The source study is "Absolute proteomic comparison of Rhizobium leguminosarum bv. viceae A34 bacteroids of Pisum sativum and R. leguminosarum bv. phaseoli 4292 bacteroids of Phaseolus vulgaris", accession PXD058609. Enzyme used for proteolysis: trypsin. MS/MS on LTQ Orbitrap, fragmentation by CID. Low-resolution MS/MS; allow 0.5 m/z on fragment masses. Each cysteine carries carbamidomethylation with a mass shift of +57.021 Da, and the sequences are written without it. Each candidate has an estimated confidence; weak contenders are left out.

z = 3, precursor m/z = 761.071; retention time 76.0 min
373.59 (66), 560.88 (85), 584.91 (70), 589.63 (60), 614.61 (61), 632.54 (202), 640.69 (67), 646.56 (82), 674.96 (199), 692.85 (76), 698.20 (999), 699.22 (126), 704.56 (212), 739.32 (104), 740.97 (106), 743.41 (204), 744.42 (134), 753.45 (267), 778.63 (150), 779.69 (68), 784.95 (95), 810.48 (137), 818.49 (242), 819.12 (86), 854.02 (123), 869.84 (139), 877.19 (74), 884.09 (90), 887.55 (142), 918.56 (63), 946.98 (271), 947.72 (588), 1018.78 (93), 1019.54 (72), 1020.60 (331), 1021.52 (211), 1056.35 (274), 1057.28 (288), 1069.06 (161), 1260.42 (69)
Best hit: AVAFGEALQPEFKDYAAQVVK
Confidence in the match: 0.99
Mods: none
Explained intensity: 50%
Cleavages seen: 11 of 20
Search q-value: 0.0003
Measured neutral mass: 2280.191 Da
Order not shown by the fragments: A1-V2, L8-Q9, P10-E11, F12-D14, Y15-A16, A17-V19, V20-K21
Ions assigned: 778.63 (y7), 584.91 (y10++), 698.20 (y12++), 818.49 (y14++), 854.02 (y15++), 918.56 (y16++), 946.98 (y17++), 1020.60 (y18++), 1056.35 (y19++), 704.56 (y19+++), 646.56 (b7), 887.55 (b9), 869.84 (b16++), 1018.78 (b19++), 743.41 (b14-H2O++), 779.69 (y7 13C)